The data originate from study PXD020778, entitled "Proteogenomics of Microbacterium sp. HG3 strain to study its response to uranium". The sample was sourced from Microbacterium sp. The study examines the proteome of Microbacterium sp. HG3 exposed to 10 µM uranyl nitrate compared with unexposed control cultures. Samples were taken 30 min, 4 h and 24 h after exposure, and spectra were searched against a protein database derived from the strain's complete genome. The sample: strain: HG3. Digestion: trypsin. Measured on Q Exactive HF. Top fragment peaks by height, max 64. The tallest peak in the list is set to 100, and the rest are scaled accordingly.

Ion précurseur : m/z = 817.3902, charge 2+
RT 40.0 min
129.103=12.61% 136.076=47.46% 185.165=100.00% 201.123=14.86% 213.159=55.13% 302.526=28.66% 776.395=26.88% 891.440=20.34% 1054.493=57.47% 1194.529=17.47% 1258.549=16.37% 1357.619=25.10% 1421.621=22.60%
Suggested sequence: VIYGM(ox)YDGGFRPDK [highly likely, 90%]
Formula: C74H108N18O22S
Interpreted peaks:
129.103,y1-H2O
136.076,imm Y
185.165,a2
213.159,b2
776.395,y7
891.440,y8
1054.493,y9
1258.549,y11
1357.619,y12-CH4SO
1421.621,y12